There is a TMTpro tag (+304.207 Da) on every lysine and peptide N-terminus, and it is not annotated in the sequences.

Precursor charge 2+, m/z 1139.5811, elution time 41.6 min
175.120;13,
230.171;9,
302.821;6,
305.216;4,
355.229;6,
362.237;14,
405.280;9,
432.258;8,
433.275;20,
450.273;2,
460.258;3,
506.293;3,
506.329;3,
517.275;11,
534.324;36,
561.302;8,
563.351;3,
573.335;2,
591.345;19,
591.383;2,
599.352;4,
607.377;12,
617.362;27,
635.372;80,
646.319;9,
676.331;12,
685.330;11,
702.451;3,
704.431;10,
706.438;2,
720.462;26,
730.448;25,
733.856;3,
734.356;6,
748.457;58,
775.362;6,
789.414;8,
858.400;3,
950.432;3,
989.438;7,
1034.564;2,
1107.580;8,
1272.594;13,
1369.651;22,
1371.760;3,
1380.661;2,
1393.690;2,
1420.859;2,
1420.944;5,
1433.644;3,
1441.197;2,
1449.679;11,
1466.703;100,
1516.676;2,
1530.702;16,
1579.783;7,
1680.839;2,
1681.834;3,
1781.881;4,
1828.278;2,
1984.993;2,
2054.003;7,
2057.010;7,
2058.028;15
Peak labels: 1466.703 = y13-CH4SO, 635.372 = b4, 748.457 = b5, 534.324 = b3, 617.362 = b4-H2O, 720.462 = a5, 730.448 = b5-H2O, 1369.651 = y12-CH4SO, 433.275 = b2, 1530.702 = y13, 362.237 = b1, 1272.594 = y11-CH4SO, 175.120 = y1, 607.377 = a4, 517.275 = y4, 646.319 = y5, 405.280 = a2, 1107.580 = p-CH4SO²⁺, 989.438 = y8-CH4SO, 1579.783 = y14-CH4SO, 775.362 = y6, 1781.881 = y16-CH4SO, 305.216 = cleaved tag, 506.329 = a3, 1681.834 = y15-CH4SO 13C, 1433.644 = y12, 1680.839 = y15-CH4SO
Candidate sequences:
* GATTLPPPSVM[Oxidation]MEEVNER 60%
* GATTLPPPSVMM[Oxidation]EEVNER 40%
The fragments leave the site open.
Protein match: Flavin-containing monooxygenase 1 (Fmo1, P50285)
Protein positions: 395-412
Observed mass: 2277.148 Da

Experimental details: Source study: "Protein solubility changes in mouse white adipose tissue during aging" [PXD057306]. This one is from Mus musculus. Sample conditions: run type: fraction series; material: white adipose tissue; fraction: basic pH reverse phase fraction 26. The proteins underwent trypsin digestion. The instrument in this experiment was Q Exactive HF; ions were fragmented by HCD.